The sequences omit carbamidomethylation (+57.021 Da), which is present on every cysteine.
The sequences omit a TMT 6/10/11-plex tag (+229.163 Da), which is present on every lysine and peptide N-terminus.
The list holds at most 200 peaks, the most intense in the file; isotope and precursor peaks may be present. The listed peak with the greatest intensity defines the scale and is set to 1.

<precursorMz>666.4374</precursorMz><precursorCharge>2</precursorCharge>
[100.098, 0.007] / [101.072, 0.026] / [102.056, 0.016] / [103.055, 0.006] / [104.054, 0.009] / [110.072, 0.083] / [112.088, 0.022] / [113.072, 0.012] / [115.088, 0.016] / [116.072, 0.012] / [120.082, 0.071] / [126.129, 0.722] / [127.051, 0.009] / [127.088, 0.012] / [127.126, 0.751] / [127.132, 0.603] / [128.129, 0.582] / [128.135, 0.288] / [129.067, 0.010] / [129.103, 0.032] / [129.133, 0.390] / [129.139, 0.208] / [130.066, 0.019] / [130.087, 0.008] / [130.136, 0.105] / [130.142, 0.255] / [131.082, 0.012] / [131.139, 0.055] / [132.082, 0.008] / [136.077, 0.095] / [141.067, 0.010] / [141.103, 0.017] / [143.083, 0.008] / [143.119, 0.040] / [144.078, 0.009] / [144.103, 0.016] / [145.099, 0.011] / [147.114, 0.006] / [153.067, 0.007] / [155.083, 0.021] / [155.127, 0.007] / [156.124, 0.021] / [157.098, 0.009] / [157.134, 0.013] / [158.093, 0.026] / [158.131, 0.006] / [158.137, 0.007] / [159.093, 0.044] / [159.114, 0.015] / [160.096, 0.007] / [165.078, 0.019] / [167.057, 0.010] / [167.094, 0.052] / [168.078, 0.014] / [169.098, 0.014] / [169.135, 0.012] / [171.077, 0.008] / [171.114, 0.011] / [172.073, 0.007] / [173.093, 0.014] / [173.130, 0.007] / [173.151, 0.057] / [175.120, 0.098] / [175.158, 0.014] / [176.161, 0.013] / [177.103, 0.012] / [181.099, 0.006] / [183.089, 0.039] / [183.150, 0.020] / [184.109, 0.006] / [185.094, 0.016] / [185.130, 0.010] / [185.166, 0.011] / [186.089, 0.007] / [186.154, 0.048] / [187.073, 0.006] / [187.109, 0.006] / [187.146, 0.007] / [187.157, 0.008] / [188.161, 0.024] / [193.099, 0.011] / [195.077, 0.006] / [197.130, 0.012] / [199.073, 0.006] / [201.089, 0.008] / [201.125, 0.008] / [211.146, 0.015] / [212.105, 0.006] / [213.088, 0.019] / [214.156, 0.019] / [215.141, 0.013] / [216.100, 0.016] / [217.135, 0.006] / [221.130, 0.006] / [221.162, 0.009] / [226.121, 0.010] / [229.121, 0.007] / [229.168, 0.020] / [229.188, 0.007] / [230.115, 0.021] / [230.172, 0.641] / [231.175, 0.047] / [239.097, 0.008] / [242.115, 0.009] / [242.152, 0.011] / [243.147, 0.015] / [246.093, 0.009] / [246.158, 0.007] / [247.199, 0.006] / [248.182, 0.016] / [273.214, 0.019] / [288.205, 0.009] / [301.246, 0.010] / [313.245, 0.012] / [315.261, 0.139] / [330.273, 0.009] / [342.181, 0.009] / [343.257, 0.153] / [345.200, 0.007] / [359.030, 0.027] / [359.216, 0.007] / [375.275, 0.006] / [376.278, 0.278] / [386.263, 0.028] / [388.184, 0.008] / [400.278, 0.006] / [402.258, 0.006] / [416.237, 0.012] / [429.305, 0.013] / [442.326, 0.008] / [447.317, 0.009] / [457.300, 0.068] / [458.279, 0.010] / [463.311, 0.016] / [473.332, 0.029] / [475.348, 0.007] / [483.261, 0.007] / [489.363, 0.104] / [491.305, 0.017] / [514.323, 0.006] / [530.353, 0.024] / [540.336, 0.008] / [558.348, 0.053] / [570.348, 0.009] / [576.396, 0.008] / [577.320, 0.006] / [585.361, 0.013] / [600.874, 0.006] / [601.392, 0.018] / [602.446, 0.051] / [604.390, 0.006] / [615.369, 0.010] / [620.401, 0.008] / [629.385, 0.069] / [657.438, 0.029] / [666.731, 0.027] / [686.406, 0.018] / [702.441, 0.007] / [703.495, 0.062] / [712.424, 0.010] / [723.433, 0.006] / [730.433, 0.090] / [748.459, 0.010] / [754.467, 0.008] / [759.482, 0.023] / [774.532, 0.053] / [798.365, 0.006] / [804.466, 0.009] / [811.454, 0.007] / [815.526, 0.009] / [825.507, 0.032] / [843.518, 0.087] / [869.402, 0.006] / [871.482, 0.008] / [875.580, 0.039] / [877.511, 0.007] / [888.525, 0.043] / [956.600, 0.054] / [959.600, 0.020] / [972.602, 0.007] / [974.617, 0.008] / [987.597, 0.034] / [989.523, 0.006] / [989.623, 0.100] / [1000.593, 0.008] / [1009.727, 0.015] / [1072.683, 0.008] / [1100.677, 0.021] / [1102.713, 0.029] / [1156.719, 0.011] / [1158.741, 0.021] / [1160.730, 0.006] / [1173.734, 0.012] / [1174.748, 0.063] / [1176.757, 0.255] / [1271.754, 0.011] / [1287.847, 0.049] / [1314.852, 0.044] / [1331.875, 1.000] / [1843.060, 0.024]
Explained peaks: reporter ion 126.129, reporter ion 127.126, reporter ion 127.132, reporter ion 128.129, reporter ion 128.135, reporter ion 129.133, reporter ion 129.139, reporter ion 130.136, reporter ion 130.142, reporter ion 131.139, tag ion 230.172, tag ion isotope 231.175, a1 315.261, b1 343.257, y1 376.278, NTAT internal 388.184, a2 429.305, b2 457.300, y2 489.363, a3 530.353, b3-H2O 540.336, b3 558.348, a4 601.392, y3 602.446, b4 629.385, p-H2O^2+ 657.438, a5 702.441, y4 703.495, b5-H2O 712.424, b5 730.433, y5 774.532, a6 815.526, b6-H2O 825.507, b6 843.518, y6 875.580, b7 956.600, y7-NH3 972.602, y7 989.623, p 1331.875
Possible identities:
#1 INTATLLK	very high, 99%
Modified residues: only the fixed ones; Molecular formula: C55[13C]8H112N12[15N]2O16; Cleavages seen: 7 of 7; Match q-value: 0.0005; Protein: BLUF domain-containing protein (H16_B1968, Q0JZS4); Location: 100-107; Organism: Cupriavidus necator; Measured neutral mass: 1330.860 Da

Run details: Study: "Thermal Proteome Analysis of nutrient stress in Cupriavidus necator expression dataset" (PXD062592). Sample from Cupriavidus necator H16. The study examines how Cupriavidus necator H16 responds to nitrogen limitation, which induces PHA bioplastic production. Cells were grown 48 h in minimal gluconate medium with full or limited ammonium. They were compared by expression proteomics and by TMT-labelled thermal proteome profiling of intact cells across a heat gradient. The digestion used trypsin. Source instrument: Q Exactive. The software merged each recognised isotope cluster into one peak at charge 1.